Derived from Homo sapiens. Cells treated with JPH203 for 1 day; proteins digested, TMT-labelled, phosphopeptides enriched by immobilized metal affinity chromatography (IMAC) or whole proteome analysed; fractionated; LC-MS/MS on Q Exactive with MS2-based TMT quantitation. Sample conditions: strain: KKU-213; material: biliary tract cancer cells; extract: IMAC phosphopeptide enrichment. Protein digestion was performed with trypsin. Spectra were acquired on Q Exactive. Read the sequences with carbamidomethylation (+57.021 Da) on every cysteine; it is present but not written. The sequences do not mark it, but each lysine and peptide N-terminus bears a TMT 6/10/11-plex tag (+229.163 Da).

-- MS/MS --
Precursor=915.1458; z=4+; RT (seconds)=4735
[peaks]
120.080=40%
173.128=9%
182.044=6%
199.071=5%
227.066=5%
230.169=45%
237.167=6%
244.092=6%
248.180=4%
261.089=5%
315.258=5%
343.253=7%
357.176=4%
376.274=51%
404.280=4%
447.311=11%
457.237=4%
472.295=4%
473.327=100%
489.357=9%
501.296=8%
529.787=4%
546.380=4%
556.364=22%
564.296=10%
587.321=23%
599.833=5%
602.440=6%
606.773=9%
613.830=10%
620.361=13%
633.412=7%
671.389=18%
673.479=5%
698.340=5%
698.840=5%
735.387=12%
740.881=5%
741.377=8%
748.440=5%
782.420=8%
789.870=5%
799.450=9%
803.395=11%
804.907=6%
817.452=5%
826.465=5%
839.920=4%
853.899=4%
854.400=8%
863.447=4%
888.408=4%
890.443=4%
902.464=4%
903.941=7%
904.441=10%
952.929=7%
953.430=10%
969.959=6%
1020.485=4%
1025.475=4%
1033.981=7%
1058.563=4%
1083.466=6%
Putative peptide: LEDSEVRS[Phospho]VAS[Phospho]NQSEMEFS[Phospho]SLQDM[Oxidation]PK - 35%; else LEDSEVRS[Phospho]VAS[Phospho]NQS[Phospho]EMEFSSLQDM[Oxidation]PK - 30%; else LEDSEVRS[Phospho]VAS[Phospho]NQSEMEFSS[Phospho]LQDM[Oxidation]PK - 30%
Same sequence; the site is what is uncertain.
Protein: Cell cycle and apoptosis regulator protein 2 (CCAR2, Q8N163)
Location: 668-693
Taxon: Homo sapiens
Measured neutral mass: 3656.554 Da
Ion assignments, taking the likeliest candidate: 120.080 imm(F) | 230.169 tag ion | 237.167 y2++ | 244.092 internal-QD | 261.089 internal-EM | 315.258 a1 | 343.253 b1 | 357.176 internal-LQD | 376.274 y1 | 472.295 b2 | 473.327 y2 | 529.787 b7++ | 556.364 y3-CH4SO | 564.296 b8-H3PO4++ | 587.321 b3 | 606.773 y8-H2O++ | 613.830 b9-H3PO4++ | 620.361 y3 | 671.389 y4-CH4SO | 698.340 b10++ | 698.840 b10++ isotope | 735.387 y4 | 789.870 b12-H3PO4++ | 799.450 y5-CH4SO | 803.395 b5 | 853.899 b13-H3PO4++ | 854.400 b13-H3PO4++ isotope | 863.447 y5 | 902.464 b6 | 1058.563 b7